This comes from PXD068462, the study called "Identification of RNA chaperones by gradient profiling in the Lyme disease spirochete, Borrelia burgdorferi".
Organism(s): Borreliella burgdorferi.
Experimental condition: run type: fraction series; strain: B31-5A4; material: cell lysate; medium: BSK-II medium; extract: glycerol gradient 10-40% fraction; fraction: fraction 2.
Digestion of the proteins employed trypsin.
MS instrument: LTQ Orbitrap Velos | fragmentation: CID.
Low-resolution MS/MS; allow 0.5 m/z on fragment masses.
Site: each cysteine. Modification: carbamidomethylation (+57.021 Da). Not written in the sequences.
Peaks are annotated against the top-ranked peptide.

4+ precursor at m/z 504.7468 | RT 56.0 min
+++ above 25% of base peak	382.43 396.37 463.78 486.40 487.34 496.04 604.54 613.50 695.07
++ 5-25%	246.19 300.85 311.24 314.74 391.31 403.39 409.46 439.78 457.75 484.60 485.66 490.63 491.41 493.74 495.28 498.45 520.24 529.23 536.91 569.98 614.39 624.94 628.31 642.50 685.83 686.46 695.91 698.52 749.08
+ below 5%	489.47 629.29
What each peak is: y5 2+ (311.24); b6 2+ (314.74); y3 (391.31); b7 2+ (396.37); y10 3+ (409.46); b8 2+ (439.78); y11 3+ (463.78); b9-H2O 2+ (495.28); y4 (520.24); b5 (529.23); y9 2+ (569.98); y10 2+ (613.50); b11 2+ (624.94); b6 (628.31); b6 13C (629.29); y11 2+ (695.07); b12 2+ (698.52); b13 2+ (749.08)
First choice: GERGEVYSEKLFTESER (near certain, 99%)
Mods: none
Elemental formula: C86H134N24O32
Precursor error: -0.7 ppm
Share of listed intensity explained: 46%
Backbone bonds with an ion: 8 of 16
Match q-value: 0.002
Source protein: Transcriptional/translational repressor BpuR (bpuR, O51076)
Taxon: Borreliella burgdorferi
Stretches of unproven order: G1-E5, E9-L11, S15-R17